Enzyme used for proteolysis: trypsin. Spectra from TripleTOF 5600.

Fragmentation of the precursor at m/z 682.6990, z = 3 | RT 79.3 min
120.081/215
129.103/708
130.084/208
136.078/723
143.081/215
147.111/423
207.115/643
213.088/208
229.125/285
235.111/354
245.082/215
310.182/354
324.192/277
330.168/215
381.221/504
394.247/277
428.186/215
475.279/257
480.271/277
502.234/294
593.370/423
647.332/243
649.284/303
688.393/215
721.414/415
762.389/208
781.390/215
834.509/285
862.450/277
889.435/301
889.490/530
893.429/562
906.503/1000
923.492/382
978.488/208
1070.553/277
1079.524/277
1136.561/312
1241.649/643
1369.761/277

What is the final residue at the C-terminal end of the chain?
K, lysine.

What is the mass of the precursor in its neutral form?
M = (m/z − 1.00728) × 3 = 2045.075 Da.

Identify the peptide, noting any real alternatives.
AYIDTIKDYELQLVAYK (secure)

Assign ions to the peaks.
906.503  y15^2+
136.078  immonium Y
129.103  y1-18
207.115  a2
1241.649  y10
381.221  y3
147.111  y1
593.370  y5
721.414  y6
310.182  y2
235.111  b2
834.509  y7
1369.761  y11
330.168  int IDT
130.084  y1-17